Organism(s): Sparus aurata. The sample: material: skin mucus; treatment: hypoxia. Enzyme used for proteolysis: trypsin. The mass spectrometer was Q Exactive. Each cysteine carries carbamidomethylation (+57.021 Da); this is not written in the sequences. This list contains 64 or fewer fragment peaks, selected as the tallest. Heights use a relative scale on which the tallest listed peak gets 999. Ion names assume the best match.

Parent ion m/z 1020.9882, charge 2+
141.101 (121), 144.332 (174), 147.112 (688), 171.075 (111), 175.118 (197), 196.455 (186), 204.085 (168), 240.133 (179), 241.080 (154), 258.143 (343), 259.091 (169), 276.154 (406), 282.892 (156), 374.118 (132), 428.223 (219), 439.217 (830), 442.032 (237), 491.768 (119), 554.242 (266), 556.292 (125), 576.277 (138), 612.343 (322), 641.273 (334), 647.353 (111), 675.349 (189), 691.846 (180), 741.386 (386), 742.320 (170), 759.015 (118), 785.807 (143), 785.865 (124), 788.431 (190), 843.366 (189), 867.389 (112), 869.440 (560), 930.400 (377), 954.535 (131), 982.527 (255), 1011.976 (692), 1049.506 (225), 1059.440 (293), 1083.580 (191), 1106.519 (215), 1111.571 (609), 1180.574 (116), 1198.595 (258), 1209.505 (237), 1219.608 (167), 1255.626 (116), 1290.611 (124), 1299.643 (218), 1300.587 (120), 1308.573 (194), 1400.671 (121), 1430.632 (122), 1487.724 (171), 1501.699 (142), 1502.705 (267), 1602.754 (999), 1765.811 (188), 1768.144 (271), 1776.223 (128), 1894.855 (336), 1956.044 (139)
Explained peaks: y1 = 147.112, y2-18 = 258.143, y2 = 276.154, b4 = 428.223, y3 = 439.217, b9(2+) = 491.768, y4 = 554.242, b10(2+) = 556.292, b6 = 612.343, y5 = 641.273, b13-18(2+) = 691.846, b7 = 741.386, y6 = 742.320, y7 = 843.366, b8 = 869.440, y8 = 930.400, a9 = 954.535, b9 = 982.527, parent-18(2+) = 1011.976, y9 = 1059.440, a10 = 1083.580, b10 = 1111.571, b11 = 1198.595, b12 = 1299.643, y11 = 1300.587, b14 = 1487.724, b15 = 1602.754, b16 = 1765.811, b17 = 1894.855
Candidate peptides:
  RAAEIAEQLESTTSDYEK (0.99)
Theoretical neutral mass: 2039.9647 Da; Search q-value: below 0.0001; Order not shown by the fragments: R1-E4, I5-A6